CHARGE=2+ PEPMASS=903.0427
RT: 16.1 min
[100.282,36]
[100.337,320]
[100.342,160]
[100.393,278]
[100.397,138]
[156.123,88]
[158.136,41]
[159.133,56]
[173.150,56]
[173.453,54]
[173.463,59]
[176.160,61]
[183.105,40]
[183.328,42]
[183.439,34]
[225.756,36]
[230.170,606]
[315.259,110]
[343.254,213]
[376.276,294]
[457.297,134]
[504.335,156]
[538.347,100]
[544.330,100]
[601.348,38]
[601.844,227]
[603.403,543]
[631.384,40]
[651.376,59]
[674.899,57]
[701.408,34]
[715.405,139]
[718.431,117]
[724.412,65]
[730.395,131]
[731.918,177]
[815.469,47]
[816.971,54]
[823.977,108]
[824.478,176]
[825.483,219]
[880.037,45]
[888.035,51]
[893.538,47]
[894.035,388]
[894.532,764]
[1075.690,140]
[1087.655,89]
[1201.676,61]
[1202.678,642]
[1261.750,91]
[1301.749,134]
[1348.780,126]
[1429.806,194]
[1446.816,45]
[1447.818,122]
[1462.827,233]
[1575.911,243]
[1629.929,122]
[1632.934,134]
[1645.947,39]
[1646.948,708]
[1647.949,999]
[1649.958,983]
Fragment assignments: 230.170 = whole tag | 315.259 = a1+ | 343.254 = b1+ | 376.276 = y1+ | 457.297 = b2+ | 504.335 = y2+ | 538.347 = y5++ | 544.330 = b3+ | 601.348 = b4+ | 601.844 = b7++ | 603.403 = y3+ | 631.384 = y7++ | 651.376 = b8++ | 674.899 = y8++ | 701.408 = y4-NH3+ | 715.405 = b9++ | 718.431 = y4+ | 730.395 = b5+ | 731.918 = y9++ | 894.035 = prec-H2O++ | 894.532 = prec-NH3++ | 1075.690 = y5+ | 1087.655 = b6+ | 1202.678 = b7+ | 1261.750 = y7+ | 1301.749 = b8+ | 1348.780 = y8+ | 1429.806 = b9+ | 1462.827 = y9+
Best match: [TMT6plex]-LNSGEK[TMT6plex]DVQK[TMT6plex] (confidence 99%)
Precursor mass error: +2.5 ppm
Share of listed intensity explained: 51%
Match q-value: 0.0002
Protein: Semenogelin-2 (SEMG2, Q02383)
Species: Homo sapiens
Order taken from the database: none

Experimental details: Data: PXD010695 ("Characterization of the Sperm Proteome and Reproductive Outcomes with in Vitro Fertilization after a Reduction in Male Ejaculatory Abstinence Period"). Sample from Homo sapiens. The proteins were cleaved with trypsin. Precursors were fragmented using HCD; instrument: Orbitrap Fusion.